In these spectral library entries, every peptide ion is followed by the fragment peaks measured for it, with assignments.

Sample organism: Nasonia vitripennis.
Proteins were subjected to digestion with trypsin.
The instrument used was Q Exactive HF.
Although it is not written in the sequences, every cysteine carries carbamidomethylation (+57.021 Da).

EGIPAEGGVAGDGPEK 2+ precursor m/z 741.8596
110.071, 107
129.102, 188 "y1-H2O"
130.086, 21 "y1-NH3"
136.075, 76
141.102, 178 "internal-PA-CO"
147.112, 40 "y1"
169.060, 94 "b2-H2O"
169.097, 283 "internal-PA"
175.119, 39
185.163, 22
186.087, 36
187.071, 266 "b2"
201.121, 26
254.148, 85
257.124, 37
272.159, 24 "a3"
298.138, 204 "internal-PAE"
299.060, 73
300.152, 39 "b3"
325.146, 29
355.158, 29 "internal-PAEG"
379.198, 30 "b4-H2O"
398.237, 72
430.230, 238 "y4"
511.248, 39 "internal-PAEGGV"
562.228, 24
583.277, 39 "y13-H2O 2+"
592.281, 999 "y13 2+"
602.279, 145 "y6"
673.318, 238 "y7"
708.891, 36
709.390, 41
733.403, 38
754.333, 111
772.376, 73 "y8"
797.408, 34
829.401, 106 "y9"
864.398, 27
879.420, 26
886.423, 404 "y10"
926.441, 38
978.471, 36
986.517, 26
997.449, 42 "y11-H2O"
998.930, 40
999.443, 72
1015.465, 417 "y11"
1086.492, 216 "y12"
1183.558, 522 "y13"
Confidence in the match: firm

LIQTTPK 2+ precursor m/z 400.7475
70.066, 93 "imm P"
72.081, 37
74.061, 14 "imm T"
84.045, 14 "imm Q-NH3"
84.081, 89 "imm K-NH3"
86.097, 809 "imm L/I"
101.071, 47 "imm Q"
110.072, 14
116.070, 27
129.102, 143 "y1-H2O"
130.086, 41 "y1-NH3"
136.075, 80
147.113, 86 "y1"
173.128, 57
175.119, 74
199.180, 687 "a2"
214.992, 12
226.155, 197 "y2-H2O"
227.177, 96 "b2"
230.114, 41 "internal-QT"
242.149, 11 "internal-IQ"
244.165, 999 "y2"
254.149, 32
262.151, 11
272.165, 16
278.658, 15 "y5-H2O 2+"
283.175, 51
301.186, 479
302.503, 20
313.151, 15 "internal-QTT-H2O"
331.160, 12 "internal-QTT"
334.669, 12
343.676, 43
344.206, 12 "y6 2+"
345.213, 35 "y3"
359.204, 13
368.698, 11
382.244, 37
446.260, 54 "y4"
556.309, 69 "y5-H2O"
557.295, 132 "y5-NH3"
574.318, 247 "y5"
687.402, 36 "y6"
Confidence in the match: firm